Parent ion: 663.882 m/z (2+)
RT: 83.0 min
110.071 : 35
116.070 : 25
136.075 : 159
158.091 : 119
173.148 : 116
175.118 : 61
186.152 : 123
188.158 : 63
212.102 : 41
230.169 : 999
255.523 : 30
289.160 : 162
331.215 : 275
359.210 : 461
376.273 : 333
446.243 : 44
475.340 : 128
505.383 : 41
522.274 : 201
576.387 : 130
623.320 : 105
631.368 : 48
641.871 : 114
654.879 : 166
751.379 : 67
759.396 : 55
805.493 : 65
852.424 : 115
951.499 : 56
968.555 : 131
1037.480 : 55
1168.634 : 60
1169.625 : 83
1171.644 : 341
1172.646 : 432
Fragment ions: [(376.273, "y1"), (475.340, "y2"), (576.387, "y3"), (805.493, "y5"), (968.555, "y6"), (359.210, "b1"), (522.274, "b2"), (623.320, "b3"), (751.379, "b4"), (852.424, "b5"), (951.499, "b6"), (331.215, "a1"), (654.879, "parent-H2O++"), (136.075, "imm. Y"), (230.169, "whole tag")]
Sequence: [TMT6plex]-EYTQTVK[TMT6plex]
Confidence: very high
Chemical formula: C54[13C]8H101N11[15N]2O18
Calculated monoisotopic mass: 1325.7597 Da
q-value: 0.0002
Organism: Rattus norvegicus
Observed mass: 1325.749 Da

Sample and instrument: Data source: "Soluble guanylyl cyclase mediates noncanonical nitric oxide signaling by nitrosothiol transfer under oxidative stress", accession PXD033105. The study covers Mus musculus and Rattus norvegicus. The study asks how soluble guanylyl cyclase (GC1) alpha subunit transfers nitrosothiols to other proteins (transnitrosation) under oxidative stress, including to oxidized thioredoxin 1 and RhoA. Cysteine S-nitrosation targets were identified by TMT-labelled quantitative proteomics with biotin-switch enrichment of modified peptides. Enzyme used for proteolysis: trypsin. These spectra were measured on Q Exactive HF.